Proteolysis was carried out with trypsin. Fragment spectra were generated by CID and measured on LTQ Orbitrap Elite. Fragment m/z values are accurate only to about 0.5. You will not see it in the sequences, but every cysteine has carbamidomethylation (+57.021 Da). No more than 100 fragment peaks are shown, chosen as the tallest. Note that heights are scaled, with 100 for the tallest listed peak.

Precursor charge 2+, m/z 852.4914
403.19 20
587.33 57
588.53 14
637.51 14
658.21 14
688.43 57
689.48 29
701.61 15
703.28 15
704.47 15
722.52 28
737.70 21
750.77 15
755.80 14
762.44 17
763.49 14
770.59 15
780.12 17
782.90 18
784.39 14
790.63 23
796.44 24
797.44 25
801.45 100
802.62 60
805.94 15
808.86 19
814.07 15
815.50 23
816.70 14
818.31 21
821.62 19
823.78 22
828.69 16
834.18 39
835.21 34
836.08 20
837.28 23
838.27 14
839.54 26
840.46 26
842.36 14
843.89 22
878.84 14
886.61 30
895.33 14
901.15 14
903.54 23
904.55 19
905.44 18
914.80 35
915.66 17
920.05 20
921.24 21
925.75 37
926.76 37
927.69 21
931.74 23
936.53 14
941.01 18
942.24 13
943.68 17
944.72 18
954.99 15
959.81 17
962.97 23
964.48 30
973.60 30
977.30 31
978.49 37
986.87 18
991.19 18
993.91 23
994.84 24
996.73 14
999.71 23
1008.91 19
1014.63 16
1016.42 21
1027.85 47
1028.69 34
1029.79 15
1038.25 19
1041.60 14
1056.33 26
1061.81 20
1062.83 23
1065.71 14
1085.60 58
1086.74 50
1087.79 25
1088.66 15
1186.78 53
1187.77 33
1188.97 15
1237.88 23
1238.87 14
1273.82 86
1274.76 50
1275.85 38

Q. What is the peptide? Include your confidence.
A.
  LFGISTGNLITGLAAGAK: confident

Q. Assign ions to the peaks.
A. 587.33 y7, 688.43 y8, 801.45 y9, 914.80 y10, 1028.69 y11, 1085.60 y12, 1186.78 y13, 1273.82 y14, 790.63 b8, 903.54 b9, 886.61 b9-17, 762.44 a8, 689.48 y8 iso1, 802.62 y9 iso1, 915.66 y10 iso1, 1029.79 y11 iso1, 1086.74 y12 iso1, 1187.77 y13 iso1, 1274.76 y14 iso1

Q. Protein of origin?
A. Carbamoyl-phosphate synthase [ammonia], mitochondrial (CPS1, P31327), residues 290 to 307.

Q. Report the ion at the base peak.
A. At m/z 801.45: y9, corresponding to the last 9 residues (ITGLAAGAK), charge 1+.

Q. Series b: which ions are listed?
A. b8 and b9.

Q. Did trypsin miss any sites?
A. None present.